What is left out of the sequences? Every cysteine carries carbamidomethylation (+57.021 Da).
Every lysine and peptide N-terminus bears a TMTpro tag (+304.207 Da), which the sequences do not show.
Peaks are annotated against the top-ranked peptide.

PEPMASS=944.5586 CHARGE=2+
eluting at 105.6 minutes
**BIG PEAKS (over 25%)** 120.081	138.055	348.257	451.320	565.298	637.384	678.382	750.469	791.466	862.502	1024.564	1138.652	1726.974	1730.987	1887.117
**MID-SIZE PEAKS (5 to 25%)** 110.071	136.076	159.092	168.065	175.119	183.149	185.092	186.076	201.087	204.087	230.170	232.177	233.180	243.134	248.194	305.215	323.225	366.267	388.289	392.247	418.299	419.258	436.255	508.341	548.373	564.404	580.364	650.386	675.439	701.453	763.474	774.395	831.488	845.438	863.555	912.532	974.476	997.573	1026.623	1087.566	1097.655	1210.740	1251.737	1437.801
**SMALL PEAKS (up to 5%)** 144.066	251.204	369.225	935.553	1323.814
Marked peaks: 451.320 [y1] | 580.364 [y2] | 637.384 [y3] | 750.469 [y4] | 863.555 [y5] | 1026.623 [y6] | 1097.655 [y7] | 1210.740 [y8] | 1323.814 [y9] | 436.255 [b1] | 565.298 [b2] | 678.382 [b3] | 791.466 [b4] | 862.502 [b5] | 1138.652 [b7] | 1251.737 [b8] | 1437.801 [b10] | 650.386 [a3] | 763.474 [a4] | 935.553 [prec-H2O^2+] | 243.134 [EL internal] | 136.076 [immonium Y] | 305.215 [intact tag]
Top candidate: MELLAYLLGEK
ID confidence: 99%
Mods: only the fixed ones
Molecular formula: C75[13C]14H148N14[15N]4O23S
Calculated mass: 1887.1037 Da
Mass error: -0.5 ppm
Measured neutral mass: 1887.103 Da
Order taken from the database: none

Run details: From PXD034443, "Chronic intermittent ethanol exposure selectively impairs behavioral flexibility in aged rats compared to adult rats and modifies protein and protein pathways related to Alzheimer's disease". The specimen is from Rattus norvegicus. The digesting enzyme was trypsin. Acquired on Q Exactive HF.